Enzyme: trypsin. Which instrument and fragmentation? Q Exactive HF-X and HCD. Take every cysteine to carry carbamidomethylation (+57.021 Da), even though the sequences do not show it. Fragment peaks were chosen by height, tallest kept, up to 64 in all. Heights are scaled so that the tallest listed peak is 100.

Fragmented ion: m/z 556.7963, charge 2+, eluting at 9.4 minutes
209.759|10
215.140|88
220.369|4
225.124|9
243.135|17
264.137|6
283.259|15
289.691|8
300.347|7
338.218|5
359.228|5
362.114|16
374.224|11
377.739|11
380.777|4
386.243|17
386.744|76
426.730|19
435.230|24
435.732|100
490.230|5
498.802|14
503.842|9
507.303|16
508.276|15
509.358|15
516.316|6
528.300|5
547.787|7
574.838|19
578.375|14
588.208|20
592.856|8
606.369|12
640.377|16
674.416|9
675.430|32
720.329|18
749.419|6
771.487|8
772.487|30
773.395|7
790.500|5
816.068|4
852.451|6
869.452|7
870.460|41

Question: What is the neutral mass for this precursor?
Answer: Computed: 1111.578 Da. Method: (m/z − 1.00728) × 2.

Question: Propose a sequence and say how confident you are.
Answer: ELPPS(ph)PEK(+4)K(+4)
Assignment confidence: near certain

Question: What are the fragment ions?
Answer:
435.73  y7 2+
215.14  a2
386.74  y7-H3PO4 2+
870.46  y7
675.43  y6-H3PO4
772.49  y7-H3PO4
588.21  int PPS(ph)PE
426.73  y7-H2O 2+
720.33  int PPS(ph)PEK(+4)
243.14  b2
362.11  int PPS(ph)
283.26  y2
509.36  y4
578.38  y5-H3PO4
225.12  b2-H2O
289.69  y5-H3PO4 2+
547.79  p-H2O 2+
852.45  y7-H2O
338.22  y6-H3PO4 2+

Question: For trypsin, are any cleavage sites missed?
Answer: None.